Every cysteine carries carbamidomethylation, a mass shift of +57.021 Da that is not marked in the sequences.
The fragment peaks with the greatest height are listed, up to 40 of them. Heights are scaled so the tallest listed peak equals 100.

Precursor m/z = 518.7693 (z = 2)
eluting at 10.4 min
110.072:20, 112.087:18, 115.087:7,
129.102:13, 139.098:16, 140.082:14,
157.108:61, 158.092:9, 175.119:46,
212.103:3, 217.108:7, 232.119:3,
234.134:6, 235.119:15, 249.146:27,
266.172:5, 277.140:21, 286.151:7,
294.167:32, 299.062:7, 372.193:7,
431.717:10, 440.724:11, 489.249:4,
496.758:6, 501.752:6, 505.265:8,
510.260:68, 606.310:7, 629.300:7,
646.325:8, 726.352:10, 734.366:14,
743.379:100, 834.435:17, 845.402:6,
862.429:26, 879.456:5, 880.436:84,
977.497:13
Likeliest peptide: RHPNTQQR
Conf.: 99%
Mods: none; Calculated monoisotopic mass: 1035.5322 Da; Precursor error: -7.9 ppm; Intensity explained: 82%; Cleavages seen: 7 of 7; Source protein: Condensin complex subunit 1 (NCAPD2, Q15021); Location: 1348-1355; Protein's organism: Homo sapiens; Precursor neutral mass: 1035.524 Da
Ions assigned:
110.072:20 (imm. H), 112.087:18 (imm. R-NH3), 115.087:7 (n/a),
129.102:13 (n/a), 139.098:16 (n/a), 140.082:14 (n/a),
157.108:61 (y1-H2O), 158.092:9 (y1-NH3), 175.119:46 (y1),
212.103:3 (internal-PN), 217.108:7 (n/a), 232.119:3 (n/a),
234.134:6 (n/a), 235.119:15 (internal-HP), 249.146:27 (n/a),
266.172:5 (a2), 277.140:21 (b2-NH3), 286.151:7 (y2-NH3),
294.167:32 (b2), 299.062:7 (n/a), 372.193:7 (y6++),
431.717:10 (b7++), 440.724:11 (y7++), 489.249:4 (n/a),
496.758:6 (n/a), 501.752:6 (n/a), 505.265:8 (b4),
510.260:68 (p-NH3++), 606.310:7 (b5), 629.300:7 (y5-NH3),
646.325:8 (y5), 726.352:10 (y6-NH3), 734.366:14 (b6),
743.379:100 (y6), 834.435:17 (a7), 845.402:6 (b7-NH3),
862.429:26 (b7), 879.456:5 (n/a), 880.436:84 (y7),
977.497:13 (n/a)

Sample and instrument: Sample from Homo sapiens. Sample details: material: cell line; strain: PEO4. The digestion used trypsin. Dissociation method: HCD.